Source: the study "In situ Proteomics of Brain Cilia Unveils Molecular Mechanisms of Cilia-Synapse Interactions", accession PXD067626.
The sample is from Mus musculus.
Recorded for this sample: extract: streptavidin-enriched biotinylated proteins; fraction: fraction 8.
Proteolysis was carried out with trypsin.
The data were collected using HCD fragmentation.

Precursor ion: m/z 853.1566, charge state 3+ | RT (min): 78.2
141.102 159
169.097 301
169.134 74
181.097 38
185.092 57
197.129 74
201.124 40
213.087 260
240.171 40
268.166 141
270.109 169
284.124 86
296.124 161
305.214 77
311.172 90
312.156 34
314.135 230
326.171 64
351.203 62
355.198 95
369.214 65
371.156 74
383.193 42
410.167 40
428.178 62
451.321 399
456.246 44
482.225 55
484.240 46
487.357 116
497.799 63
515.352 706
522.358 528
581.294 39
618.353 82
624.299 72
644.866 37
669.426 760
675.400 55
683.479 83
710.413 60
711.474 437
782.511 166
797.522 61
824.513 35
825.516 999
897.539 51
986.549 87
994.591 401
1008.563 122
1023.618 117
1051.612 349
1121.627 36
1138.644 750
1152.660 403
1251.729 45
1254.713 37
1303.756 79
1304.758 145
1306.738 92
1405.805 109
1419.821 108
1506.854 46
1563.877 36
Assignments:
451.321  y1 +K[TMTpro]
522.358  y2 +A
669.426  y3 +F
782.511  y4 +I
897.539  y5 +D
994.591  y6 +P
497.799  y6²⁺
1051.612  y7 +G
1152.660  y8 +T
1251.729  y9 +V
1419.821  y11 +PA
710.413  y11²⁺
515.352  b2 +[TMTpro]-PL
711.474  b4 +PV
825.516  b5 +N
1023.618  b7 +PT
1138.644  b8 +D
1306.738  b10 +PA
1405.805  b11 +V
1506.854  b12 +T
1563.877  b13 +G
1304.758  y10-H2O
1121.627  b8-NH3
487.357  a2
683.479  a4
797.522  a5
141.102  int PA-CO
169.097  int PA
169.134  int PV-CO
185.092  int DP-CO
197.129  int PV
201.124  int VT
213.087  int DP
268.166  int PAV
270.109  int GPD
284.124  int DPA
296.124  int PTD-H2O
311.172  int PVN
314.135  int PTD
326.171  int PDI
355.198  int VTGP
369.214  int PAVT
371.156  int TGPD
383.193  int DPAV
428.178  int NPTD
482.225  int PTDPA
581.294  int PTDPAV
624.299  int PVNPTD
305.214  tag ion
Proposed sequence: [TMTpro]-PLPVNPTDPAVTGPDIFAK[TMTpro] (prob. 99%)
Elemental formula: C106[13C]14H191N23[15N]4O33
Calculated monoisotopic mass: 2556.4449 Da
Precursor mass error: +1.2 ppm
Bonds covered: 14 of 18
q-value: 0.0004
Precursor neutral mass: 2556.448 Da
Residues whose order the peaks leave open: P1-L2, P3-V4, P6-T7, P9-A10